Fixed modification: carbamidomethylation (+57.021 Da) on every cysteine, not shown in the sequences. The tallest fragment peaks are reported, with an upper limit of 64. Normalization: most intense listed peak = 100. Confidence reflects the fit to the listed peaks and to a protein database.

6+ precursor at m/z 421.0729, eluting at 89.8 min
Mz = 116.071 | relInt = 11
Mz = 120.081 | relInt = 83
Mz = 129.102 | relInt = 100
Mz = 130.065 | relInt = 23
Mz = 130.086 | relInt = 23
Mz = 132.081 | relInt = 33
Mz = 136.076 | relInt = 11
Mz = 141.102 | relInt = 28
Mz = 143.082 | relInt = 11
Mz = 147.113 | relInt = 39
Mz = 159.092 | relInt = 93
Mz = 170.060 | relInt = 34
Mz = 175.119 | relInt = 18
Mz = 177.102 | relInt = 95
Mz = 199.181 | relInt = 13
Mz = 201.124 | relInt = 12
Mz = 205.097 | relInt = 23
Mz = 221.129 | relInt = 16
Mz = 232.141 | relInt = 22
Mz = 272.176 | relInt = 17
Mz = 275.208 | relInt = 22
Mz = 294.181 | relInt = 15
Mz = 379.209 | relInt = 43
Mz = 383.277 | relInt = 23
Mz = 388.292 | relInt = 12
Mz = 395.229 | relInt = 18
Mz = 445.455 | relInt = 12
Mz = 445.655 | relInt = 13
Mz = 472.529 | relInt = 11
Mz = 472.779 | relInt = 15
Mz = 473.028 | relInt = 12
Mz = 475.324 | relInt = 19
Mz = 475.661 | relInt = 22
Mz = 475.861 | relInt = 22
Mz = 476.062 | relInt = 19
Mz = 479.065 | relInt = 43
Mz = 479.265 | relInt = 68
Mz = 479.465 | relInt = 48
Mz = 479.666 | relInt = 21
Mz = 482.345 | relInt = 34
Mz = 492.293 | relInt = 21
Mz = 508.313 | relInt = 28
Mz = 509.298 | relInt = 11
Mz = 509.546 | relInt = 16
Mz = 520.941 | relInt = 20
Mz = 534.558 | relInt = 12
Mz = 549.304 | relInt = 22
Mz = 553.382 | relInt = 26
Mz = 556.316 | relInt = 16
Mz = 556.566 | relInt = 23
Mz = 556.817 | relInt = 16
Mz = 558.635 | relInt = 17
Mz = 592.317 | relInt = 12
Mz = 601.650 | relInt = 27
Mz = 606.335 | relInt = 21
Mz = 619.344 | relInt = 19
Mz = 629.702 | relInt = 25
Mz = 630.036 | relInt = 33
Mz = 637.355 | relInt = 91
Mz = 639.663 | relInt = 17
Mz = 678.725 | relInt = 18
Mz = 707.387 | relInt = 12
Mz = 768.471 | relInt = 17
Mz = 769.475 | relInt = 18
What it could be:
1. LWSTFHRPELVRPALENSLKK, highly likely, 90%
Modifications: none | Formula: C116H185N33O30 | Mass error: -1.1 ppm | Explained intensity: 28% | Backbone bonds with an ion: 6 of 20 | Source protein: Aldo-keto reductase family 1 member C3 (AKR1C3, P42330) | Protein's organism: Homo sapiens | Observed mass: 2520.394 Da | Residues the ladder does not order: L1-T4, H6-N17
Fragment ions:
147.113: y(1)
275.208: y(2)
388.292: y(3)
475.324: y(4)
629.702: y(16)+++
678.725: y(17)+++
129.102: y(1)-H2O
130.086: y(1)-NH3
272.176: a(2)
120.081: Imm-F
159.092: Imm-W
630.036: y(16)+++ isotope
Probably mixed in: RILVATNLFGR, charge 3, m/z 420.59; its peaks: y(1) 175.119, y(2) 232.141, y(3) 379.209, b(3) 383.277, b(4) 482.345, y(4) 492.293, b(5) 553.382, y(5) 606.335, y(6) 707.387, b(7) 768.471

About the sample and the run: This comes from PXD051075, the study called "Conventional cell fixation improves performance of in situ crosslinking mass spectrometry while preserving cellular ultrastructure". Species listed for the study: Escherichia coli and Homo sapiens. Sample details: strain: A549; material: cells; treatment: 4% formaldehyde fixation; dose: 1 mM labeling reagent; time: 30 min labeling; medium: Ham's F-12K with 10% FBS. For digestion, trypsin was used. Fragmentation was carried out by HCD, with Orbitrap Eclipse as the instrument.